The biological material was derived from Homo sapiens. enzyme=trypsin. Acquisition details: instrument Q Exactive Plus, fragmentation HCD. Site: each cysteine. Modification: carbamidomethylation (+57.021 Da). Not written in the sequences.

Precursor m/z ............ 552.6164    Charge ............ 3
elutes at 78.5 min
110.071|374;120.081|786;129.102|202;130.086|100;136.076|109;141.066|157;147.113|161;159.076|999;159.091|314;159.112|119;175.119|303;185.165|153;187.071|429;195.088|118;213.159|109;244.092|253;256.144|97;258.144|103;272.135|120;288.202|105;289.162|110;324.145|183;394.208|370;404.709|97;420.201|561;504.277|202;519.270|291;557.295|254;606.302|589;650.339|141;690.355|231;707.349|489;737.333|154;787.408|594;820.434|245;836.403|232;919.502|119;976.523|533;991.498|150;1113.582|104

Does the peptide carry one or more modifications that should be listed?
No modification to report.

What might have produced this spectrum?
DAGLWHGVLTSVMNR (very strong, 99%)

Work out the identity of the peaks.
ion	m/z
immonium H	110.071
a2	159.076
immonium W	159.091
y1	175.119
internal VL-CO	185.165
b2	187.071
internal HG	195.088
internal VL	213.159
b3	244.092
y2-NH3	272.135
y2	289.162
internal WH	324.145
y3	420.201
y4	519.270
y10^2	557.295
y5	606.302
y11^2	650.339
y6	707.349
b7	737.333
y7	820.434
b8	836.403
y8	919.502
y9	976.523
y10	1113.582